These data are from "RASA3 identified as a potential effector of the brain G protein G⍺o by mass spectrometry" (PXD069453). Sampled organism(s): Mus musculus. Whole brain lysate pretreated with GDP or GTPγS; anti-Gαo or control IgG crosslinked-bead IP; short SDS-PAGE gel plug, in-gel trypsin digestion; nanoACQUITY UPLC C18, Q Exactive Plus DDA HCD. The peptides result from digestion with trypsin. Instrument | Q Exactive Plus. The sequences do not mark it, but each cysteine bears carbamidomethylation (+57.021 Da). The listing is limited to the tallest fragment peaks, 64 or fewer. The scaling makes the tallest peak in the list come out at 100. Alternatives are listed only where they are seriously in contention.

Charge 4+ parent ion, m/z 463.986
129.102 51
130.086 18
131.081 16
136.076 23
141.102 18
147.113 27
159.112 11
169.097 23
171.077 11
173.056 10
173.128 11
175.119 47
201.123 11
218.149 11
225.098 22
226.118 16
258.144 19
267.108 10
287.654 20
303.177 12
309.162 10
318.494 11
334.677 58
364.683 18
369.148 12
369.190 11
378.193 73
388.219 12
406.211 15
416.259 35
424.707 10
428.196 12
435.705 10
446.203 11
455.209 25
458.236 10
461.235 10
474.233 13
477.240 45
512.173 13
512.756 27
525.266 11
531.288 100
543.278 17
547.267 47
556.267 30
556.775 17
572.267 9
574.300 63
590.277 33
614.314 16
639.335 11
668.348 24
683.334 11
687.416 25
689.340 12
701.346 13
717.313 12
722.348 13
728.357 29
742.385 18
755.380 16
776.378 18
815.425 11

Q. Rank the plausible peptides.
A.
1. HEARPHPQASPAPAMQK	0.99

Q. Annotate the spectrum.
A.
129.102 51 y1-H2O
130.086 18 y1-NH3
131.081 16 ?
136.076 23 ?
141.102 18 ?
147.113 27 y1
159.112 11 ?
169.097 23 ?
171.077 11 ?
173.056 10 ?
173.128 11 ?
175.119 47 ?
201.123 11 ?
218.149 11 ?
225.098 22 ?
226.118 16 ?
258.144 19 y2-NH3
267.108 10 b2
287.654 20 y5 2+
303.177 12 ?
309.162 10 ?
318.494 11 b8 3+
334.677 58 ?
364.683 18 b6 2+
369.148 12 ?
369.190 11 ?
378.193 73 ?
388.219 12 ?
406.211 15 y3
416.259 35 ?
424.707 10 ?
428.196 12 internal-PAMQ
435.705 10 ?
446.203 11 ?
455.209 25 ?
458.236 10 ?
461.235 10 ?
474.233 13 ?
477.240 45 ?
512.173 13 ?
512.756 27 b9 2+
525.266 11 ?
531.288 100 ?
543.278 17 ?
547.267 47 b10-H2O 2+
556.267 30 b10 2+
556.775 17 ?
572.267 9 ?
574.300 63 y5
590.277 33 ?
614.314 16 ?
639.335 11 ?
668.348 24 ?
683.334 11 ?
687.416 25 ?
689.340 12 ?
701.346 13 ?
717.313 12 ?
722.348 13 ?
728.357 29 b6
742.385 18 y7
755.380 16 ?
776.378 18 ?
815.425 11 ?

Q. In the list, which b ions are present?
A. b2, b6, b8, b9 and b10.

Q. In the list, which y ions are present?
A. y1, y3, y5 and y7.